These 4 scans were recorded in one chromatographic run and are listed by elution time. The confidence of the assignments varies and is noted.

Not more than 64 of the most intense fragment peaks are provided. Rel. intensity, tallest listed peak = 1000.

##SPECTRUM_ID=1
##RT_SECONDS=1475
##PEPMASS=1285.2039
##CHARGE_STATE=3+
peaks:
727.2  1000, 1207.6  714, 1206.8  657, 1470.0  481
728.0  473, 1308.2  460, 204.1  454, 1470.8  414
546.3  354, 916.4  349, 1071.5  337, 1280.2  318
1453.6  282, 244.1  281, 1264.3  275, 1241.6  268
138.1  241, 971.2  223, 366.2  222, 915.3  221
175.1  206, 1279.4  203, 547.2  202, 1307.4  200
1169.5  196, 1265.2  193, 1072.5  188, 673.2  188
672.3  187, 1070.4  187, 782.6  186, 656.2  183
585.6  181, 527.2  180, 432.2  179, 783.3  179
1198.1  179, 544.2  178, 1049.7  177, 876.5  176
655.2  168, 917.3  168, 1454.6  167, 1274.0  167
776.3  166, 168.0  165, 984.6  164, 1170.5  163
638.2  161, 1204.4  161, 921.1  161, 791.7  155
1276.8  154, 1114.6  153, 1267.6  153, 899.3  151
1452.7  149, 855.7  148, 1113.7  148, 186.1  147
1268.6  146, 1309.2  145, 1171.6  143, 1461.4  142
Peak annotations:
y1 +R 175.1
y3 +QE 432.2
y4 +N(deam) 547.2
y6 +ND 776.3
y9 +GTH 1071.5
y10 +V 1170.5
y13 +PGE 1453.6
y18^2+ 1049.7
y21^2+ +GEE 1206.8
y22^2+ +N 1264.3
y26^2+ 1470.0
y32^3+ 1204.4
b2 +DQ 244.1
b5 +GNQ(deam) 544.2
b6 +E 673.2
b8 +QD 916.4
y20-H2O^2+ 1169.5
b5-NH3 527.2
b6-NH3 656.2
b8-NH3 899.3
y21-H2O^2+ or y32-H2O^3+ 1198.1
p-H2O^3+ 1279.4
b8 M+1 917.3
y10 M+1 1171.6
y13 M+1 1454.6
Possible peptides:
* DQGNQ(deam)EQDPNISNGEEEEEKEPGEVGTHNDN(deam)QER	25%
* DQGNQ(deam)EQDPNISNGEEEEEKEPGEVGTHN(deam)DNQER	15%
* DQGN(deam)QEQDPNISNGEEEEEKEPGEVGTHNDN(deam)QER	15%
* DQGN(deam)QEQDPNISNGEEEEEKEPGEVGTHN(deam)DNQER	10%
* something unlisted	35%

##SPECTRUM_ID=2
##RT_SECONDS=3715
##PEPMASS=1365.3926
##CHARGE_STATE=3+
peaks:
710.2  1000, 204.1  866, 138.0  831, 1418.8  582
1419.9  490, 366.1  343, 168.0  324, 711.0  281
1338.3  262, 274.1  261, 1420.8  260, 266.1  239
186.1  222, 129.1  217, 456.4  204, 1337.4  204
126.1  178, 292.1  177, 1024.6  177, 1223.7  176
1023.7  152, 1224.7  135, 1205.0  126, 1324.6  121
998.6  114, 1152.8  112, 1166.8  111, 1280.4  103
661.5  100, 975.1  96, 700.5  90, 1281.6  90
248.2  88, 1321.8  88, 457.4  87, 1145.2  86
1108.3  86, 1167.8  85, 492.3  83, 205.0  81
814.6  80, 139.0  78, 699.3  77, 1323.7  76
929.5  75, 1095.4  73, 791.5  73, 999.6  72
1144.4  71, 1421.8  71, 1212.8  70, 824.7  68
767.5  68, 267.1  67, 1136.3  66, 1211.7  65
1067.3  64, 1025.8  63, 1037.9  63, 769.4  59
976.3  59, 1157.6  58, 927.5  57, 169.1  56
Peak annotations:
y4 456.4
y6 +KD 699.3
y7 +D 814.6
y8 +L 927.5
y9 +A 998.6
y12 +PLI 1321.8
y12^2+ 661.5
y13 +P 1418.8
y13^2+ 710.2
y14^2+ +D 767.5
b2 +HK 266.1
b6 791.5
b18^2+ 1067.3
b21^2+ +TVL 1223.7
b22^2+ +L 1280.4
b2-H2O 248.2
y21^2+ or b9 1152.8
y9 M+1 999.6
y13 M+1 1419.9
Possible peptides:
* HKPWLEPTYHGIVTENDN(deam)TVLLDPPLIALDKDAPLR with an M+2 precursor	45%
* HKPWLEPTYHGIVTEN(deam)DNTVLLDPPLIALDKDAPLR with an M+2 precursor	30%
* HKPWLEPTYHGIVTENDNTVLLDPPLIALDKDAPLR with an M+3 precursor	15%
Organism: Homo sapiens

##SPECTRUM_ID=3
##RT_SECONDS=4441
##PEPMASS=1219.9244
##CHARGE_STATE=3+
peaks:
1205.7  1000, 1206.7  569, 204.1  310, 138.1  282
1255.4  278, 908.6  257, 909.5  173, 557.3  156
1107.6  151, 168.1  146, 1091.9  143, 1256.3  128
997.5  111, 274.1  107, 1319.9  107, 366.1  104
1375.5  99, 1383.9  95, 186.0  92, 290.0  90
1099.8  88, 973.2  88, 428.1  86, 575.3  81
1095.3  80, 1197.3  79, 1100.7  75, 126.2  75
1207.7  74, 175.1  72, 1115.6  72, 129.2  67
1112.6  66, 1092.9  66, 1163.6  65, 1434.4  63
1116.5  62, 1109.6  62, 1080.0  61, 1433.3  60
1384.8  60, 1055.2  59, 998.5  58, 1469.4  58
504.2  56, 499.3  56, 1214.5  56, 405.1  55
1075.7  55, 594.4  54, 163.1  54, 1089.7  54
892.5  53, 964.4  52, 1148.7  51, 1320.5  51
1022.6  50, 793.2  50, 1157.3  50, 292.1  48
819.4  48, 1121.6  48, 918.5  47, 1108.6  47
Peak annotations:
y1 +R 175.1
y4 +PER 557.3
y7 +YYN 997.5
y7^2+ 499.3
y8 +D 1112.6
y15^2+ 908.6
y16^2+ +Q(deam) 973.2
y19^2+ +GLV 1107.6
y20^2+ +V 1157.3
y21^2+ +P 1205.7
y22^2+ +V 1255.4
y23^2+ +E 1319.9
y24^2+ +Q 1383.9
y25^2+ +V 1433.3
b2 +EC(cam) 290.0
b7 793.2
b8 +V 892.5
y8-NH3 1095.3
b4-H2O 428.1
b5-H2O or b10^2+ 575.3
y7 M+1 998.5
Possible peptides:
* EC(cam)VGFEAVQEVPVGLVQ(deam)PASATLYDYYNPERR	75%
* something unlisted	25%

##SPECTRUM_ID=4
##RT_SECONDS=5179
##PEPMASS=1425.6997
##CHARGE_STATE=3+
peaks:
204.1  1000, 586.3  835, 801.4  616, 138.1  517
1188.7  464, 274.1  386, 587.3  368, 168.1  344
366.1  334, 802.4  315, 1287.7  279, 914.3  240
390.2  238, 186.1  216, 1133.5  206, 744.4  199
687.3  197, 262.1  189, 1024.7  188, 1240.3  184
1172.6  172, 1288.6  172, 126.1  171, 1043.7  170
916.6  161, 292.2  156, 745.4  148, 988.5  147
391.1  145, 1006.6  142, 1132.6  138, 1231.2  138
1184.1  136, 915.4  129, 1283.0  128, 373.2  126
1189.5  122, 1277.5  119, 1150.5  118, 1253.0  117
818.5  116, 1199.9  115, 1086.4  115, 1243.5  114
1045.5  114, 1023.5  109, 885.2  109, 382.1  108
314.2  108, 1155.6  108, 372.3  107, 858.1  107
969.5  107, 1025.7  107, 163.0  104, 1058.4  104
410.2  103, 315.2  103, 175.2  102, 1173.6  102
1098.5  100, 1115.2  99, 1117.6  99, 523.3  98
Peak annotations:
y1 +R 175.2
y2 +S 262.1
y3 +Q 390.2
y5 +PV 586.3
y6 +T 687.3
y7 +G 744.4
y8 +G 801.4
y11 +EEL 1172.6
b2 +QG 186.1
b3 +Q 314.2
b7 818.5
b9 +WQ 1132.6
b23^2+ 1231.2
y11-NH3 1155.6
b2-H2O 168.1
b4-NH3 410.2
b5-NH3 523.3
b11-NH3 1243.5
y3-NH3 or y7^2+ 373.2
b24^2+ or y12 1287.7
y5 M+1 587.3
y8 M+1 802.4
y11 M+1 1173.6
Possible peptides:
* QGQIIYN(deam)WQGAQSTQDEVAASAILTAQLDEELGGTPVQSR with an M+1 precursor	80%
* something unlisted	20%

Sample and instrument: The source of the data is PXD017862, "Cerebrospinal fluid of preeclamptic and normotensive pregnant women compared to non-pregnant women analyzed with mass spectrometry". The sample comes from Homo sapiens. Conditions of this sample: material: cerebrospinal fluid; clinical group: non-pregnant. Enzyme used for proteolysis: trypsin. Acquisition details: instrument Orbitrap Fusion Lumos, fragmentation HCD. Low-resolution MS/MS; allow 0.5 m/z on fragment masses.